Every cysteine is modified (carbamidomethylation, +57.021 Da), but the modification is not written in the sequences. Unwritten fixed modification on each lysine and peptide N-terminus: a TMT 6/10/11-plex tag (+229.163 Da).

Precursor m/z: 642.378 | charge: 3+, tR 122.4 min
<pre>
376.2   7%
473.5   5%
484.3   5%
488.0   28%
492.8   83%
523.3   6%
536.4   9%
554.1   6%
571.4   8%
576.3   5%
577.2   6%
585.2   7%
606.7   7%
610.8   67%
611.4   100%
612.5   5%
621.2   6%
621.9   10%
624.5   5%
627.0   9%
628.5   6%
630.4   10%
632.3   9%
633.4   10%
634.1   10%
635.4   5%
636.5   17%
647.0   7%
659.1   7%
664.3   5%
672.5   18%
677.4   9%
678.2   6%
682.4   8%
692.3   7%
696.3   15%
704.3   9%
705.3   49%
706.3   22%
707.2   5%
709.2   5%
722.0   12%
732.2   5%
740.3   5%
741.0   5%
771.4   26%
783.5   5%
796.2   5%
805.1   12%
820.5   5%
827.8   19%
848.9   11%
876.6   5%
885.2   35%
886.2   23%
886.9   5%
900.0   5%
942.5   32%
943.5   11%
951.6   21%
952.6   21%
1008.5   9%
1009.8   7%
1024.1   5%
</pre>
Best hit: SMAGELRPASLVVLPR (99%)
Chemical formula: C82[13C]4H150N23[15N]O23S; Theoretical neutral mass: 1924.1131 Da; Backbone bonds with an ion: 11 of 15; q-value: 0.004; Protein match: D-glutamate cyclase, mitochondrial (DGLUCY, Q7Z3D6); Location: 31-46; Organism: Homo sapiens; Stretches of unproven order: M2-A3, L6-R7, L11-V12, P15-R16
Peak assignments: 484.3: y4; 696.3: y6; 783.5: y7; 951.6: y9; 610.8: y11++; 704.3: y13++; 805.1: y15++; 576.3: b4; 705.3: b5; 488.0: b7++; 536.4: b8++; 771.4: b13++; 827.8: b14++; 636.5: p-H2O+++; 706.3: b5 M+1

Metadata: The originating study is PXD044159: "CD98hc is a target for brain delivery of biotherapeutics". The specimen is from Homo sapiens. The digesting enzyme was trypsin. Instrument and fragmentation method: Orbitrap Fusion, CID. Fragments were measured at unit resolution, so match them within 0.5 m/z.